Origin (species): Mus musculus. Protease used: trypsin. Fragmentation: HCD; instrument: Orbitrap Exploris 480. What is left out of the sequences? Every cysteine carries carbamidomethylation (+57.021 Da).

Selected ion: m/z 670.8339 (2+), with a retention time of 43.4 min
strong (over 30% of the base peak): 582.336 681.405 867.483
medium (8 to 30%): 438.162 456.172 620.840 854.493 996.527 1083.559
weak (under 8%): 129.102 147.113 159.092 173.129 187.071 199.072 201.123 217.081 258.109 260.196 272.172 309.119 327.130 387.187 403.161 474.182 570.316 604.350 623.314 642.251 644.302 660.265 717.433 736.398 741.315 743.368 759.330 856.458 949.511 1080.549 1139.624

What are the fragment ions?
159.092: immonium W
187.071: b2
199.072: internal SE-H2O
217.081: internal SE
258.109: b3
272.172: y2
327.130: b4-H2O
403.161: internal SEW
456.172: b5-H2O
474.182: b5
582.336: y5
642.251: b6-H2O
660.265: b6
681.405: y6
741.315: b7-H2O
759.330: b7
867.483: y7
996.527: y8
1083.559: y9

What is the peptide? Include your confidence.
EGASEWVPVNPR
How sure: 99%
Close rivals: none

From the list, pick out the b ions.
b2, b3, b5, b6 and b7.

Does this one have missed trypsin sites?
The peptide contains none.